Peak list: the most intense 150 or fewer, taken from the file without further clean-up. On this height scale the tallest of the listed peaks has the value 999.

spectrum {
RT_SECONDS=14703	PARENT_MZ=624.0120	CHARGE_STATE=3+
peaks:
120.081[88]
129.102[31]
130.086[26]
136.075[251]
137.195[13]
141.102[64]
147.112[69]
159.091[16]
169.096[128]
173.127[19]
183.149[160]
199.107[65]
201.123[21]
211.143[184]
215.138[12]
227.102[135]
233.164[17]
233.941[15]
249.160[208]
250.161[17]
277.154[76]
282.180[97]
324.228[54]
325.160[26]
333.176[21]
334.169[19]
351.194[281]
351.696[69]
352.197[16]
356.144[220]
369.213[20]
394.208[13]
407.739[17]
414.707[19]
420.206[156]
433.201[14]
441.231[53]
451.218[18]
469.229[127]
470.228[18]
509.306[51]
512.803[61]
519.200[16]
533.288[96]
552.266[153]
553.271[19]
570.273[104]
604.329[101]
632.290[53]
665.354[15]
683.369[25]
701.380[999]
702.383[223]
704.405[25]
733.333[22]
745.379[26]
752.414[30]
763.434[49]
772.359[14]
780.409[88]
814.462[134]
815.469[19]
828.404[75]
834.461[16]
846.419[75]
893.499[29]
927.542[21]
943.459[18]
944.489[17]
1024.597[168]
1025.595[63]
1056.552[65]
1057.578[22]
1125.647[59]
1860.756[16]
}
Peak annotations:
y1: 147.112
y3: 333.176
y4: 420.206
y5: 533.288
y6: 604.329
y7: 701.380
y7++: 351.194
y8: 814.462
y8++: 407.739
y9: 927.542
y10: 1024.597
y10++: 512.803
y11: 1125.647
b2: 277.154
b5: 632.290
b6: 745.379
b7: 846.419
b9: 1056.552
y1-H2O: 129.102
y1-NH3: 130.086
y7-H2O: 683.369
b7-H2O: 828.404
a2: 249.160
internal PA-CO: 141.102
internal PA: 169.096
internal IS-CO: 173.127
internal PL-CO: 183.149
internal TP: 199.107
internal IS: 201.123
internal PL: 211.143
internal IT: 215.138
internal PE: 227.102
internal LPA: 282.180
internal PLL: 324.228
internal PEE: 356.144
internal PAIS: 369.213
internal EITP: 441.231
internal PEEI: 469.229
internal PEEIT: 570.273
immonium Y: 136.075
a2 isotope: 250.161
y7++ isotope: 351.696
y7++ 2nd isotope: 352.197
internal PEEI isotope: 470.228
y7 isotope: 702.383
y8 isotope: 815.469
y10 isotope: 1025.595
Peptide candidates:
- IYPEEITPLLPAISGEK, 0.99
Molecular formula: C87H140N18O27; Explained intensity: 85%; Backbone bonds with an ion: 12 of 16; Protein: Ral GTPase-activating protein subunit alpha-2 (RALGAPA2, Q2PPJ7); Stretches of unproven order: I1-Y2, P3-E5, G15-E16

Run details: The sample is from Homo sapiens. Recorded for this sample: fraction: 03. The peptides come from proteins digested with trypsin. Fragmentation: HCD.